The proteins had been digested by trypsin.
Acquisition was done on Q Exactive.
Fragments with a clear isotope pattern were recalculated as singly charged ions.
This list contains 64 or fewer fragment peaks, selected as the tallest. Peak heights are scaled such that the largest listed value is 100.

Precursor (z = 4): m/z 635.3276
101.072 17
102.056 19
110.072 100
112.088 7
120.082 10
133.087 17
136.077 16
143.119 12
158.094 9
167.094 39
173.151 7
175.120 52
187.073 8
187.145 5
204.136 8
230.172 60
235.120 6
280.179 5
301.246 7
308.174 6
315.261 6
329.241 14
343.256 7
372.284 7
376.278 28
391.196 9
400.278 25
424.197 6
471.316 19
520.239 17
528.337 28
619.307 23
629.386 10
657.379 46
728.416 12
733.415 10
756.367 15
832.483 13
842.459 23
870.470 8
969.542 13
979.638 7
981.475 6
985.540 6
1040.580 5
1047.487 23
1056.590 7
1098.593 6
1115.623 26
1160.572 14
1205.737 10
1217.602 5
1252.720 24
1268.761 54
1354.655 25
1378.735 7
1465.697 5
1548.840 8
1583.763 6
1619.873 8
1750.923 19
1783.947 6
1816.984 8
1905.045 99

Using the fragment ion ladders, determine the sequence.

Precursor neutral mass is 2537.281 Da (m/z 635.3276, charge state 4+).

Here is the y series, read from the C-terminus and starting from water plus a proton (19.018):
y1 175.120: +156.102 = R
y3 391.196: +216.076 = maybe D + T, or E + S; order not shown
y4 520.239: +129.043 = E
y5 619.307: +99.068 = V
y6 756.367: +137.060 = H
y? 1047.487: +291.120 = maybe Q + Y; order not shown
y? 1160.572: +113.085 = L/I
y? 1354.655: +194.083 = H(+57.02)
y? 1583.763: +229.108 = maybe Q + T; order not shown
The last y ion falls 954.53 short of MH+, which corresponds to a gap of unknown composition

Here is the b series, read from the N-terminus and starting from a proton (1.007):
b1 329.241: +328.234 = V with the terminal +229.16
b2 400.278: +71.037 = A
b3 471.316: +71.038 = A
b4 528.337: +57.021 = G
b5 657.379: +129.042 = E
b6 728.416: +71.037 = A
b? 842.459: +114.043 = a mass that would fit N, or G + G
b? 1056.590: +214.131 = maybe L/I + T; order not shown
b? 1378.735: +322.145 = a gap of unknown composition
b? 1548.840: +170.105 = maybe A + V, or G + L/I; order not shown
b? 1619.873: +71.033 = A

From b 842.459, y 1583.763 and the neutral mass: 113.07 = L/I
From b 1056.590, y 1583.763 and the neutral mass: 101.06 = T
From b 1056.590, y 1354.655 and the neutral mass: 128.05 = Q
From b 1548.840, y 1047.487 and the neutral mass: 57.03 = G
From b 1619.873, y 756.367 and the neutral mass: 163.06 = Y

Putting the steps together: (+229.16)-VAAGEA[gap 114.043]LTQH(+57.02)LGAYHVE[gap 216.076]R. This is not a full sequence. Read L as L or I.

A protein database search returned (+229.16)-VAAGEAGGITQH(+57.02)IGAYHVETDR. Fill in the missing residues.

GG accounts for the 114.043 gap (calc. 114.043).
TD accounts for the 216.076 gap (calc. 216.075).
Peptide mass: 2537.283 Da (calculated).

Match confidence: high, 90%
Fragment ions:
m/z 101.072: imm. Q
m/z 102.056: imm. E
m/z 110.072: imm. H
m/z 112.088: imm. R-17
m/z 136.077: imm. Y
m/z 158.094: y1-17
m/z 175.120: y1
m/z 187.073: int(GE)
m/z 230.172: cleaved tag
m/z 280.179: int(H(+57.02)I-28)
m/z 301.246: a1
m/z 308.174: int(H(+57.02)I)
m/z 329.241: b1
m/z 372.284: a2
m/z 391.196: y3
m/z 400.278: b2
m/z 424.197: int(TQH(+57.02))
m/z 471.316: b3
m/z 520.239: y4
m/z 528.337: b4
m/z 619.307: y5
m/z 629.386: a5
m/z 657.379: b5
m/z 728.416: b6
m/z 756.367: y6
m/z 842.459: b8
m/z 1047.487: y9
m/z 1056.590: b10
m/z 1160.572: y10
m/z 1354.655: y11
m/z 1378.735: b12
m/z 1465.697: y12-17
m/z 1548.840: b14
m/z 1583.763: y13
m/z 1619.873: b15